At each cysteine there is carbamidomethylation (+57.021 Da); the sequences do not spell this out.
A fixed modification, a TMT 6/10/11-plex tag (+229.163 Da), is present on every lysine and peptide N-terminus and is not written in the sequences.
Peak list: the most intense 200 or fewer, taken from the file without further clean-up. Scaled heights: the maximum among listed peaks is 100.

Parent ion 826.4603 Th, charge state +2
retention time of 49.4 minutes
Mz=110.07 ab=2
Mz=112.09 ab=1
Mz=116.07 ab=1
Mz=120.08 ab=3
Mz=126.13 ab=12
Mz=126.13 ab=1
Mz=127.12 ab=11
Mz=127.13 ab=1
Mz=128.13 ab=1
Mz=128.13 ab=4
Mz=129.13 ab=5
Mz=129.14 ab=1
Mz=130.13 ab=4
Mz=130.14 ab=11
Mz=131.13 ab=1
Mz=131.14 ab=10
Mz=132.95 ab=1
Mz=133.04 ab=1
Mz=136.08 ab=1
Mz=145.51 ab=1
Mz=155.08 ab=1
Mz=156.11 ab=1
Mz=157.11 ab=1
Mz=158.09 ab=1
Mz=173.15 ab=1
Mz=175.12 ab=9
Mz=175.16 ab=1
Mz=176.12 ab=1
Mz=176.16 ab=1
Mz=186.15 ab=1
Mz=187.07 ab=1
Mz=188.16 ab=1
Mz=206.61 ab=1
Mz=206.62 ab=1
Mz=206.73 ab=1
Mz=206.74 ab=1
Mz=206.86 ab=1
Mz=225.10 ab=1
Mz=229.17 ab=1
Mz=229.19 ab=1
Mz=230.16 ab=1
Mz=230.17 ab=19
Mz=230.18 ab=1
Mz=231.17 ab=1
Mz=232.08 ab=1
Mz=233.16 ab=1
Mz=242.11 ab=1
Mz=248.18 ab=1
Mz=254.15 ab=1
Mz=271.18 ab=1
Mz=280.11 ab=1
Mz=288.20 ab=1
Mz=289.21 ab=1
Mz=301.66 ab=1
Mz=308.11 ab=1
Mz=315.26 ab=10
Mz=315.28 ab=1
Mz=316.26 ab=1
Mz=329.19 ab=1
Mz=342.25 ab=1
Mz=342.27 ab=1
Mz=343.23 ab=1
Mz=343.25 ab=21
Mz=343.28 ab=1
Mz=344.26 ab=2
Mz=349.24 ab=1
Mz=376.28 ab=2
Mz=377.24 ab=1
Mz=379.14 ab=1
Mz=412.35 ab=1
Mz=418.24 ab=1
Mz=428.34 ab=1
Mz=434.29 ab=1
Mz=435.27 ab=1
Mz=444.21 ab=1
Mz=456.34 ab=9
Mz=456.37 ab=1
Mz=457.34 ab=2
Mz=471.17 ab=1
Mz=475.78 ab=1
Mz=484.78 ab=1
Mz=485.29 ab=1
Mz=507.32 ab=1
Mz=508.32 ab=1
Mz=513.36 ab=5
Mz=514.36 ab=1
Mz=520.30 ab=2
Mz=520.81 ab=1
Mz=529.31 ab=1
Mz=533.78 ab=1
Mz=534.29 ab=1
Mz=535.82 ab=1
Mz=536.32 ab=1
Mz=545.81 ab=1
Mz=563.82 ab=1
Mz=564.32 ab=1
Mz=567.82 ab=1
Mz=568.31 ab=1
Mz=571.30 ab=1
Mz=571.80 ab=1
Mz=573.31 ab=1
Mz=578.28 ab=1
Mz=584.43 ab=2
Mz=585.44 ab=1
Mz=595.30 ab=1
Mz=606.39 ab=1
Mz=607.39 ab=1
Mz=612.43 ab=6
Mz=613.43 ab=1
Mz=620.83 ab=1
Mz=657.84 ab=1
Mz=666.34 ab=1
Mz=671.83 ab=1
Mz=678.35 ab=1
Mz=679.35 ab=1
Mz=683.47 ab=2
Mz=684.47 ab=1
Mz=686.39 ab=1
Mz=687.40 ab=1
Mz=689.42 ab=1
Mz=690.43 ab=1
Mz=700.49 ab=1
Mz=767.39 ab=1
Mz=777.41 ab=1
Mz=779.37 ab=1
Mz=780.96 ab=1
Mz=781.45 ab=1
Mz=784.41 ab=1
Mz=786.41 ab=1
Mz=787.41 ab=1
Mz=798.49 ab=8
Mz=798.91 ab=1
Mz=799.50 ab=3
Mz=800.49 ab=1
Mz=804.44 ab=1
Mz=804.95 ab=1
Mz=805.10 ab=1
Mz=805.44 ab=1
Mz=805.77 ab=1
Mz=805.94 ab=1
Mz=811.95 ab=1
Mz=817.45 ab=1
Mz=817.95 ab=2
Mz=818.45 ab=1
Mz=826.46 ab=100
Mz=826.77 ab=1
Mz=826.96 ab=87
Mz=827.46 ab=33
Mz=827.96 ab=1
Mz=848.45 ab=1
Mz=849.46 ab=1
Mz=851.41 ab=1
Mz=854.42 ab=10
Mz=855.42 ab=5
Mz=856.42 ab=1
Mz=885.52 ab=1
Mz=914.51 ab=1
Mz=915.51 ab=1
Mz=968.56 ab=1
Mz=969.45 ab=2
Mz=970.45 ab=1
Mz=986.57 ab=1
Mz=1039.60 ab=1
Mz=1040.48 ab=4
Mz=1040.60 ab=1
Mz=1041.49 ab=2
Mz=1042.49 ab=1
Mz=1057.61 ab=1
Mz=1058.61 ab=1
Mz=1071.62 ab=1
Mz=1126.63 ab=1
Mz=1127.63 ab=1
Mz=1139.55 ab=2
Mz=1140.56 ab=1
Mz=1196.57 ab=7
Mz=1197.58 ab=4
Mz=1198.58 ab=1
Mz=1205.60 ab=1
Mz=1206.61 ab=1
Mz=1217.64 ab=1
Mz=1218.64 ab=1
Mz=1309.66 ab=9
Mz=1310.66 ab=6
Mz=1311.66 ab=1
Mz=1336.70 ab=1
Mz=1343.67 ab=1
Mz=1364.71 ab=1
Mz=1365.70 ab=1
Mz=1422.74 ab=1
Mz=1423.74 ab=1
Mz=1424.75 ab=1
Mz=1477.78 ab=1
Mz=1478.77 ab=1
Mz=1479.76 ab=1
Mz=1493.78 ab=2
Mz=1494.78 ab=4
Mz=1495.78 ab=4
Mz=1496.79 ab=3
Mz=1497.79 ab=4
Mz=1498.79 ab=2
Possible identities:
- ILGVADSTACFLR	99%
PTMs: only the fixed ones | Calculated monoisotopic mass: 1650.8966 Da | Error: +5.7 ppm | Intensity explained: 85% | Bonds covered: 12 of 12 | Observed mass: 1650.906 Da | Order taken from the database: none
Identified fragments: 112.09 is immonium R-17 | 120.08 is immonium F | 126.13 is reporter ion | 126.13 is reporter ion | 127.12 is reporter ion | 127.13 is reporter ion | 128.13 is reporter ion | 128.13 is reporter ion | 129.13 is reporter ion | 129.14 is reporter ion | 130.13 is reporter ion | 130.14 is reporter ion | 131.13 is reporter ion | 131.14 is reporter ion | 133.04 is immonium C(cam) | 157.11 is y1-18 | 158.09 is y1-17 | 175.12 is y1 | 176.12 is y1 isotope | 187.07 is int. AD | 230.17 is whole tag | 231.17 is whole tag isotope | 232.08 is int. AC | 271.18 is y2-17 | 280.11 is int. CF-28 | 288.20 is y2 | 289.21 is y2 isotope | 308.11 is int. CF | 315.26 is a1 | 316.26 is a1 isotope | 343.25 is b1 | 344.26 is b1 isotope | 379.14 is int. ACF | 418.24 is y3-17 | 428.34 is a2 | 435.27 is y3 | 456.34 is b2 | 457.34 is b2 isotope | 513.36 is b3 | 514.36 is b3 isotope | 578.28 is y4-17 | 584.43 is a4 | 585.44 is a4 isotope | 595.30 is y4 | 612.43 is b4 | 613.43 is b4 isotope | 666.34 is y5 | 683.47 is b5 | 684.47 is b5 isotope | 767.39 is y6 | 798.49 is b6 | 799.50 is b6 isotope | 800.49 is b6 2nd isotope | 817.45 is precursor-18(2+) | 817.95 is precursor-18(2+) isotope | 818.45 is precursor-18(2+) 2nd isotope | 826.46 is precursor(2+) | 826.96 is precursor(2+) isotope | 827.46 is precursor(2+) 2nd isotope | 827.96 is precursor(2+) 3rd isotope | 854.42 is y7 | 855.42 is y7 isotope | 856.42 is y7 2nd isotope | 885.52 is b7 | 968.56 is b8-18 | 969.45 is y8 | 970.45 is y8 isotope | 986.57 is b8 | 1039.60 is b9-18 | 1040.48 is y9 | 1040.60 is b9-18 isotope | 1041.49 is y9 isotope | 1042.49 is y9 2nd isotope | 1057.61 is b9 | 1058.61 is b9 isotope | 1139.55 is y10 | 1140.56 is y10 isotope | 1196.57 is y11 | 1197.58 is y11 isotope | 1198.58 is y11 2nd isotope | 1217.64 is b10 | 1218.64 is b10 isotope | 1309.66 is y12 | 1310.66 is y12 isotope | 1311.66 is y12 2nd isotope | 1364.71 is b11 | 1365.70 is b11 isotope
Apparently also in the isolation window: FWDVALEDHPGVQM[+15.9949]VMK, 3+, precursor 826.10. Ions: 376.28 is y1 | 507.32 is y2 | 606.39 is y3 | 678.35 is b3 | 777.41 is b4 | 848.45 is b5 | 1205.60 is b8

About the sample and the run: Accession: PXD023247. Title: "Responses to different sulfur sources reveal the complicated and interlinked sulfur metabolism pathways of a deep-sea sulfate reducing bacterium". Derived from Oceanidesulfovibrio marinus. Experimental condition: run type: fraction series; strain: CS1; material: cells. The proteins were cleaved with trypsin. Acquisition: HCD on Q Exactive Plus.